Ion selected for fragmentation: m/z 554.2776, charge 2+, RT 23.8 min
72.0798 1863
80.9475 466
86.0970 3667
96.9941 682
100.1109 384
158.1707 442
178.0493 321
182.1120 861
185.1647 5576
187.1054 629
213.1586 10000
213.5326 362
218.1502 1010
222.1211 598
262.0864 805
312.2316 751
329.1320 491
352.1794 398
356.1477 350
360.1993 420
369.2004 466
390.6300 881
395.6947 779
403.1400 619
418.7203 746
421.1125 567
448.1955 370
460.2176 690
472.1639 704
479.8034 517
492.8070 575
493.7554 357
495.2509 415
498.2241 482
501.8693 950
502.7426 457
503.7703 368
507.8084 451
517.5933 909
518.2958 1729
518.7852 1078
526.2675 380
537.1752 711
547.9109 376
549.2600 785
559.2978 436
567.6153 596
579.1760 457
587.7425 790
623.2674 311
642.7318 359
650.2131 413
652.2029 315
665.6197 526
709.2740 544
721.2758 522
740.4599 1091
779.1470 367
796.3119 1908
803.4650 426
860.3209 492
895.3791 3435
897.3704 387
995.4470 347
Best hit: LVVSC[Carbamidomethyl]TDDAK (probable)
Mods: carbamidomethylation on C5 | Molecular formula: C45H78N12O18S | Calculated monoisotopic mass: 1106.5278 Da | Precursor error: +11.6 ppm | Share of listed intensity explained: 53% | Bond coverage: 6 of 9 | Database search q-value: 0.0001 | Species: Haloferax mediterranei
What each peak is:
218.1502: y2+
448.1955: y4+
549.2600: y5+
709.2740: y6+
796.3119: y7+
895.3791: y8+
213.1586: b2+
312.2316: b3+
559.2978: b5+
185.1647: a2+
187.1054: internal VS
262.0864: internal C[Carbamidomethyl]T
72.0798: imm(V)
86.0970: imm(L/I)

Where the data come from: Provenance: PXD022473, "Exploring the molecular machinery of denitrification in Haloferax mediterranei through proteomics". The sample was taken from Haloferax mediterranei ATCC 33500. The sample: strain: R-4 (ATCC 33500); material: membrane fraction (detergent micelles); genotype: wild type; treatment: anaerobic with 50 mM nitrate (denitrifying); time: 6 days anaerobic incubation; medium: 20% salt water with 0.5% yeast extract; extract: Triton X-100 solubilised membrane proteins; method: reversed-phase peptide LC, positive ESI QTOF, Auto MS/MS. Cleavage enzyme: trypsin. Fragmentation: CID.